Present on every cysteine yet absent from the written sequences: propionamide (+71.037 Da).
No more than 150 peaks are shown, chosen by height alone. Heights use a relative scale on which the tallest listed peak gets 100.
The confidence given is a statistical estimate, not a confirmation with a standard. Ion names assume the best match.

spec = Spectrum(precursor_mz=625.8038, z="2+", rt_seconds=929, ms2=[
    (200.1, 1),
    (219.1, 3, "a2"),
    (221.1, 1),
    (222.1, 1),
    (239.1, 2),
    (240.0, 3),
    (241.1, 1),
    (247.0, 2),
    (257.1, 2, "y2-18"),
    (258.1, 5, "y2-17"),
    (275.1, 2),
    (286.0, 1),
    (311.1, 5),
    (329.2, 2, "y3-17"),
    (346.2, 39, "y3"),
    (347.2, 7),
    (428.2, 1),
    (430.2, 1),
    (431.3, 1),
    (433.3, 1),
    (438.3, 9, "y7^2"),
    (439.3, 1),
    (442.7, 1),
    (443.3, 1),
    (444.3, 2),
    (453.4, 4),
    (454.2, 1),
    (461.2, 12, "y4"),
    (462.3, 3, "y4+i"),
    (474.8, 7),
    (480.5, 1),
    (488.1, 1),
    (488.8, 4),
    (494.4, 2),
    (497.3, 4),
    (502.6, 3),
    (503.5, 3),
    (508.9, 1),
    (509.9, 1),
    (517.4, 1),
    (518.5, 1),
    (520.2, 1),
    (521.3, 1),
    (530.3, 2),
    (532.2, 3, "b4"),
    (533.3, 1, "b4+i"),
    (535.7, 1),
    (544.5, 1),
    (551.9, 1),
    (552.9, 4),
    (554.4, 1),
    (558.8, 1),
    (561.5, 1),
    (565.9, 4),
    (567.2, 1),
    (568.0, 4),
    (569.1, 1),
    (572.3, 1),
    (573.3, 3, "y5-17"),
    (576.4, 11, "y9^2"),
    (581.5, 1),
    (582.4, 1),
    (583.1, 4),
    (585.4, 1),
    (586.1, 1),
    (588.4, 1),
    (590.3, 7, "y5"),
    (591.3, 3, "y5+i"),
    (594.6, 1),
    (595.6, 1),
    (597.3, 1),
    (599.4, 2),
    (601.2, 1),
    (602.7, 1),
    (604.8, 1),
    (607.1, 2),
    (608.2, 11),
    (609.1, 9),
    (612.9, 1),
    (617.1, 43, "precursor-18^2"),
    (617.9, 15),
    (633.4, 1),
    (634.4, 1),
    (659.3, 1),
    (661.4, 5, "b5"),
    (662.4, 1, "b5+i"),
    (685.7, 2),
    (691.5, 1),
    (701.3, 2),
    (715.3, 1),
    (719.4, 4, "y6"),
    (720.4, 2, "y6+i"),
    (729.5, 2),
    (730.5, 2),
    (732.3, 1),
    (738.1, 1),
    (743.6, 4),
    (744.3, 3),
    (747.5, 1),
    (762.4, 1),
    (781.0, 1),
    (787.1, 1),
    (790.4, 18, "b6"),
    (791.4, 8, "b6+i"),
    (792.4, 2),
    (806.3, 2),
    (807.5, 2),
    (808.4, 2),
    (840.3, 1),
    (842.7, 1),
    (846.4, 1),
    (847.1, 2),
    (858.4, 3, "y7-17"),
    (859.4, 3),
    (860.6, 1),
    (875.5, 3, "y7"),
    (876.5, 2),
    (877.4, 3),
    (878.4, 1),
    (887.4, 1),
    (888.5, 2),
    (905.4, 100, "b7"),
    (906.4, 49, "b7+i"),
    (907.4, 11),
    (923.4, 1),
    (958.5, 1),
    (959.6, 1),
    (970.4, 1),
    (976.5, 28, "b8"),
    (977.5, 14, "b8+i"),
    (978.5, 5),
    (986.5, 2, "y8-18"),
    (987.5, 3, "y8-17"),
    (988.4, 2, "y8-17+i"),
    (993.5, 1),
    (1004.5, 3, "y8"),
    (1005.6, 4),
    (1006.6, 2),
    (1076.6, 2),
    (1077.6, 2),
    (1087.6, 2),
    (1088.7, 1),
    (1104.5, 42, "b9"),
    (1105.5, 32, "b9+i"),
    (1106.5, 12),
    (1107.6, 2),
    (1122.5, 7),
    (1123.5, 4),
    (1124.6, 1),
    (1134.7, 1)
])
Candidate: VFEREEDAQK (confidence 0.99)
Elemental formula: C53H83N15O20
Calculated monoisotopic mass: 1249.5939 Da
Mass error: -0.7 ppm
Precursor neutral mass: 1249.593 Da

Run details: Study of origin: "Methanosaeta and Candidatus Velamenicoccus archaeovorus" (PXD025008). Experimental condition: run type: fraction series; organism: Methanosaeta and Candidatus Velamenicoccus archaeovorus (enrichment culture); material: cells; medium: methanogenic medium with limonene as carbon source; extract: 10 000 S pellet (10kS cells); fraction: gel slice 02. The proteins underwent trypsin digestion. The mass spectrometer used was LTQ Orbitrap Velos, with CID as the fragmentation method. MS2 resolution: low (0.5 m/z tolerance).